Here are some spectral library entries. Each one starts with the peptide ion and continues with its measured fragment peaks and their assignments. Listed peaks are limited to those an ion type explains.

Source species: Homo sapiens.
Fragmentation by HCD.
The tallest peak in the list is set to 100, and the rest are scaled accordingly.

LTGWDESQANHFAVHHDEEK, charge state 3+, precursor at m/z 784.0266
101.07	10	immonium Q
102.06	10	immonium E
110.07	47	immonium H
120.08	31	immonium F
129.10	57	y_1-18
130.09	14	y_1-17
147.11	34	y_1
159.09	62	immonium W
187.14	79	a_2
197.13	23	b_2-18
215.14	66	b_2
216.11	10	internal-GW-28
244.11	16	internal-GW
245.08	9	internal-DE
254.15	24	b_3-18
520.23	13	y_4
657.28	25	y_5
717.32	11	y_12^2
772.35	13	y_13-18^2
772.84	10	y_13-17^2
794.34	31	y_6
824.88	37	y_14^2
880.89	12	y_15-17^2
889.40	41	y_15^2
893.41	10	y_7
937.90	25	y_16-18^2
946.92	64	y_16^2
947.41	100	y_8-17
964.44	24	y_8
1039.94	10	y_17^2
1059.95	11	y_18-17^2
1068.47	85	y_18^2
1118.97	29	y_19^2
P(correct): 99%

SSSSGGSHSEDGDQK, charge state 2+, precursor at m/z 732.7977
110.07	8	immonium H
129.10	47	y_1-18
130.09	25	y_1-17
147.08	25	a_2
147.11	30	y_1
157.06	17	b_2-18
175.07	30	b_2
244.09	26	b_3-18
257.16	55	y_2-18
258.15	100	y_2-17
275.17	87	y_2
331.13	5	b_4-18
390.20	6	y_3
447.22	55	y_4
458.20	13	y_8^2
469.17	5	internal-HSED
530.22	8	y_10^2
558.73	24	y_11^2
562.25	29	y_5
593.25	15	y_12-18^2
602.25	32	y_12^2
636.76	18	y_13-18^2
645.77	63	y_13^2
669.26	16	b_8-18
680.28	6	y_14-18^2
687.27	28	b_8
689.29	23	y_14^2
691.29	16	y_6
723.79	59	p-18^2
774.30	16	b_9
778.32	65	y_7
897.38	7	y_8-18
903.35	20	b_10
915.39	36	y_8
1000.36	6	b_11-18
1002.42	19	y_9
1018.37	49	b_11
1059.44	19	y_10
1075.40	7	b_12
1116.46	38	y_11
1172.41	18	b_13-18
1190.42	96	b_13
1203.50	23	y_12
1290.52	7	y_13
1318.48	22	b_14
P(correct): 99%

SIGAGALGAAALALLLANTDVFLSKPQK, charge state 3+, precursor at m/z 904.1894
147.11	9	y_1
171.11	7	internal-IG
173.13	100	a_2
185.13	12	internal-AL
186.09	19	internal-AN
199.18	8	internal-LL-28
200.10	12	internal-AGA
201.12	36	b_2
216.10	7	internal-NT
216.13	8	internal-SK
226.12	8	internal-PQ
227.18	7	internal-LL
242.15	10	y_4-17^2
256.17	11	internal-AAL
257.12	21	internal-GAGA
258.14	42	b_3
271.14	16	internal-GAAA
298.21	8	internal-LAL
313.19	8	internal-SKP
327.20	12	internal-AAAL
368.19	11	b_5-18
369.25	9	internal-ALAL
372.22	37	y_3
439.23	13	b_6-18
500.32	14	y_4
587.35	19	y_5
700.44	10	y_6
847.50	17	y_7
946.57	8	y_8
1062.60	8	y_21-17^2
1162.65	7	y_10
1276.69	19	y_11
1330.71	7	y_12-17
1347.73	36	y_12
1460.81	30	y_13
1573.89	17	y_14
1686.98	10	y_15
1758.02	13	y_16
P(correct): 99%

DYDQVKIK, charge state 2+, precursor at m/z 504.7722
129.10	14	y_1-18
130.09	8	y_1-17
136.08	15	immonium Y
147.11	13	y_1
228.17	4	internal-VK
242.19	2	y_2-18
244.09	12	internal-DQ
251.10	100	a_2
260.20	10	y_2
261.09	1	b_2-18
279.10	18	b_2
299.70	1	y_5-17^2
341.26	2	internal-VKI
343.16	7	internal-DQV
365.73	4	y_6^2
370.28	2	y_3-18
376.12	1	b_3-18
388.29	12	y_3
394.13	6	b_3
407.16	2	internal-YDQ
438.75	1	y_7-17^2
447.26	12	y_7^2
469.31	1	internal-QVKI
487.36	12	y_4
495.77	2	p-18^2
496.26	5	p-17^2
522.18	5	b_4
593.26	1	a_5
598.40	8	y_5-17
604.23	1	b_5-17
615.42	13	y_5
621.25	5	b_5
712.44	2	y_6-18
713.43	5	y_6-17
730.45	50	y_6
862.44	4	b_7
893.51	1	y_7
P(correct): 99%

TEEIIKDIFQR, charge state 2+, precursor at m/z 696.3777
120.08	20	immonium F
175.12	17	y_1
203.10	28	a_2
215.14	12	internal-EI-28
229.12	10	internal-DI
231.10	51	b_2
243.13	9	internal-EI
360.14	99	b_3
445.23	13	a_4
450.24	14	y_3
473.22	40	b_4
516.81	11	y_8^2
563.33	39	y_4
572.33	16	y_9-18^2
581.33	41	y_9^2
678.35	52	y_5
806.45	100	y_6
829.43	11	b_7
919.54	76	y_7
1032.62	26	y_8
1161.66	24	y_9
P(correct): 99%